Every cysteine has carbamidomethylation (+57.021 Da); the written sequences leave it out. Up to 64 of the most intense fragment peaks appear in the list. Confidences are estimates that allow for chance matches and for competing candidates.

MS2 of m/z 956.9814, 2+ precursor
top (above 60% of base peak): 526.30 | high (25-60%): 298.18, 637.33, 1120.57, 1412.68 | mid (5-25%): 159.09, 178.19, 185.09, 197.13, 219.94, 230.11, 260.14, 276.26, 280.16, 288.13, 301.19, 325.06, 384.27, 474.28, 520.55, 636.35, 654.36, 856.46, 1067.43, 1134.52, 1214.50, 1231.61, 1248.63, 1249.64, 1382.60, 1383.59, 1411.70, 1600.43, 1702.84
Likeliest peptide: ITTWYQYGFVQPQGPK [probable, 90%]
Mods: none; Elemental formula: C92H129N21O24; Bond coverage: 6 of 15; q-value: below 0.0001; From protein: Protein O-linked-mannose beta-1,4-N-acetylglucosaminyltransferase 2 (POMGNT2, Q8NAT1); Species: Homo sapiens; Observed mass: 1911.948 Da
Identified fragments:
301.19 y3
526.30 y5
654.36 y6
1120.57 y10
1248.63 y11
1411.70 y12
637.33 y6-NH3
1231.61 y11-NH3
197.13 b2-H2O
298.18 b3-H2O
260.14 int TW-CO
288.13 int TW
159.09 Imm-W
1249.64 y11 13C

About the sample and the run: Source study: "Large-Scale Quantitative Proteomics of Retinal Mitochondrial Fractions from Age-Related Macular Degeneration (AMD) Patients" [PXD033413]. The sample analysed here came from Homo sapiens. Sample details: material: retinal pigment epithelium, organelle-enriched fraction; clinical group: no AMD (Minnesota Grading System stage 1). The protein sample was treated with trypsin for digestion. MS instrument: Orbitrap Fusion Lumos.